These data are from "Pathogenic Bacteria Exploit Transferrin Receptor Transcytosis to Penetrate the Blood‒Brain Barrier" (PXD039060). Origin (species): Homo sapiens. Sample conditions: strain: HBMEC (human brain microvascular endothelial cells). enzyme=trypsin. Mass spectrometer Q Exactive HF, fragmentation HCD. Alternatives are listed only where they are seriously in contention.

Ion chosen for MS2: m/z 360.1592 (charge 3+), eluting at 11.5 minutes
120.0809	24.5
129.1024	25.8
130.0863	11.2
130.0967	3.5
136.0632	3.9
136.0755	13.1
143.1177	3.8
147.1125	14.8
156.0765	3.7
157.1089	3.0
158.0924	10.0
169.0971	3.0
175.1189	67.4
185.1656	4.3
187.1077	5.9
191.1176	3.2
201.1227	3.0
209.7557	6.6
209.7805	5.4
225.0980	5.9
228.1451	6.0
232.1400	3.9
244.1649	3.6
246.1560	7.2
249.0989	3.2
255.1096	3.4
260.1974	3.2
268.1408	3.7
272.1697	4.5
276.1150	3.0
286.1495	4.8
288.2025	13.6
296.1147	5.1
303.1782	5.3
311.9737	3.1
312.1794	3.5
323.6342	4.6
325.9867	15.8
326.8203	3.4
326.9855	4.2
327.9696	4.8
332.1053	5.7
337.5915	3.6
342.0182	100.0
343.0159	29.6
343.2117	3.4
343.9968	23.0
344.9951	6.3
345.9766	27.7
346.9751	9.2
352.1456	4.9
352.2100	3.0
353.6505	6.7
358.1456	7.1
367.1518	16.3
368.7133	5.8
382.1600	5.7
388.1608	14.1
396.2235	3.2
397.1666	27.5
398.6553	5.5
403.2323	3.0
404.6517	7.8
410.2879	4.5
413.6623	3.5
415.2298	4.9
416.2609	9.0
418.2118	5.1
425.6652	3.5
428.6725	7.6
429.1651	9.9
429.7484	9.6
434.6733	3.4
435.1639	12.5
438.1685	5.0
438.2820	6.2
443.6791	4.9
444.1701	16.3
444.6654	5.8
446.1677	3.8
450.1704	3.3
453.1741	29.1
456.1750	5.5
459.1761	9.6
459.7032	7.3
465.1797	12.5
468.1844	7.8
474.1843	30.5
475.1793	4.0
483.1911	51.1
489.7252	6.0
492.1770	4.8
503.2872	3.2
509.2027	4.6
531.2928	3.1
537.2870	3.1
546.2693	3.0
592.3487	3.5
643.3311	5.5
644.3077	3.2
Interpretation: LGDSHDLQR, carrying a calcium ion in place of two protons (+37.947 Da) at an undetermined site
Reliability: high
Other candidates: -
Precursor neutral mass: 1077.456 Da
Fragment assignments: y1 +R (175.1189) | y2 +Q (303.1782) | y3 +L (416.2609) | y5++ +HD(+37.95) (353.6505) | y6++ +S (397.1666) | y8++ +GD (483.1911) | b6++ (332.1053) | y1-H2O (157.1089) | y1-NH3 (158.0924) | y2-NH3 (286.1495) | y4-H2O++ (276.1150) | y6-H2O++ (388.1608) | y7-NH3++ (446.1677) | y8-H2O++ (474.1843) | a2 (143.1177)